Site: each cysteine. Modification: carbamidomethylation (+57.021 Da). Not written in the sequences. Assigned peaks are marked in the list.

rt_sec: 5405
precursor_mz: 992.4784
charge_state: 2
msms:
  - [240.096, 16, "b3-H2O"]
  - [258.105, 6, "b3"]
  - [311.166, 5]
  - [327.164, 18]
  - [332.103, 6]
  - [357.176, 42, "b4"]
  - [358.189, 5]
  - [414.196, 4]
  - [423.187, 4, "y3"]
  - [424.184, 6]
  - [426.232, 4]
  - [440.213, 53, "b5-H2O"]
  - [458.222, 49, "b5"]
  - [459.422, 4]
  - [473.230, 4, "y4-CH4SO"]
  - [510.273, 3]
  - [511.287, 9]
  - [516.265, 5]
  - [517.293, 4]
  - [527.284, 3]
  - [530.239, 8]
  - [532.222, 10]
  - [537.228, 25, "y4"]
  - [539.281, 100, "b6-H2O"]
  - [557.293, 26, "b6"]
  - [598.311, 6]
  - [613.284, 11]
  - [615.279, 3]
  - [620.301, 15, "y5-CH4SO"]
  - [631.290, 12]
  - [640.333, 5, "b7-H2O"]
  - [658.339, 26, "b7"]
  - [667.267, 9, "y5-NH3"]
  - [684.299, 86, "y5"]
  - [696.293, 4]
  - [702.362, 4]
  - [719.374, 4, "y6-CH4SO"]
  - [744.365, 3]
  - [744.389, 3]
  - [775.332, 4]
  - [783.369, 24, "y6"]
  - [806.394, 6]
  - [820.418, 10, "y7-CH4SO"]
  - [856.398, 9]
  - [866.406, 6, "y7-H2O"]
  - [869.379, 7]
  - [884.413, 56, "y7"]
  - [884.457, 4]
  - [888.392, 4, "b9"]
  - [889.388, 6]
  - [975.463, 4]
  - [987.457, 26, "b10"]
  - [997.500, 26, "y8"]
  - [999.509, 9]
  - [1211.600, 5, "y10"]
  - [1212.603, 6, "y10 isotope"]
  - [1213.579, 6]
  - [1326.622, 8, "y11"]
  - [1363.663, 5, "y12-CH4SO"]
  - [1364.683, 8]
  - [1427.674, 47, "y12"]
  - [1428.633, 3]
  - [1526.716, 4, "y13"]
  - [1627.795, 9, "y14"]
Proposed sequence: [Acetyl]-ASGVTVTDDVITVFNEM[Oxidation]K
ID confidence: high
Could also be: n/a
Formula: C85H138N20O32S
Bonds covered: 13 of 17
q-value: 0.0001

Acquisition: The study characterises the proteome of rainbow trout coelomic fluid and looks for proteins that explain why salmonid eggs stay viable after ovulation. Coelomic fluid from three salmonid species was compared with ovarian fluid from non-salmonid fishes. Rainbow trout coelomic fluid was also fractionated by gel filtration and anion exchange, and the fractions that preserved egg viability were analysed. Cleaved with trypsin. Acquired on timsTOF Pro.